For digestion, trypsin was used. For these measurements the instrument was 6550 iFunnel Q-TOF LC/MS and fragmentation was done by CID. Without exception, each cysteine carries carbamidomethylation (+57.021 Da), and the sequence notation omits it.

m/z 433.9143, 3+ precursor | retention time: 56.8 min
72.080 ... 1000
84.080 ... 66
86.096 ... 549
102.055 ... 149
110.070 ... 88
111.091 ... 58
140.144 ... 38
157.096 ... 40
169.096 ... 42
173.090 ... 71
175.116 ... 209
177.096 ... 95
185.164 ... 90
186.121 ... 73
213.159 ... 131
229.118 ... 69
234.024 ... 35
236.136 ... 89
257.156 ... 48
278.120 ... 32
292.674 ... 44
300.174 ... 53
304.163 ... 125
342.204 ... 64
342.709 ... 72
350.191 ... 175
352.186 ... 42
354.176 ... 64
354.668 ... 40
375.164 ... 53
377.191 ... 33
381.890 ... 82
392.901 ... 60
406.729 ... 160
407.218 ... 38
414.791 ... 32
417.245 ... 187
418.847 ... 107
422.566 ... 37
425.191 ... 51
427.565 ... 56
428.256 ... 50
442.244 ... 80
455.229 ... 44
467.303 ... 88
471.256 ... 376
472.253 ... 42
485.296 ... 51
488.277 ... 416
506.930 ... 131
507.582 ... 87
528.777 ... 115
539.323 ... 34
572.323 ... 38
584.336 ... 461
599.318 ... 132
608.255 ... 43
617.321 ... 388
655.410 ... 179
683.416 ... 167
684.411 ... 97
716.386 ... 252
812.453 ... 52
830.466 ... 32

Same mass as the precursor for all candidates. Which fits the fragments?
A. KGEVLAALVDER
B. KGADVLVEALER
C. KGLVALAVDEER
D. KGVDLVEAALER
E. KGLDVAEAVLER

(B)
Counting the matched b and y ions gives 3 for A, 17 for B, 3 for C, 9 for D and 9 for E.

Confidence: very strong, 99%
Ion assignments:
72.080	immonium V
84.080	immonium K-NH3
86.096	immonium L/I
102.055	immonium E
169.096	b2-NH3
175.116	y1
185.164	internal VL-CO
186.121	b2
213.159	internal VL
229.118	internal VE
236.136	b5 2+
257.156	b3
292.674	b6 2+
304.163	y2
342.204	b7 2+
350.191	y6-NH3 2+
354.176	b4-H2O
406.729	b8 2+
417.245	y3
442.244	b9 2+
471.256	b5
488.277	y4
584.336	b6
599.318	y5-H2O
617.321	y5
655.410	a7
683.416	b7
716.386	y6
812.453	b8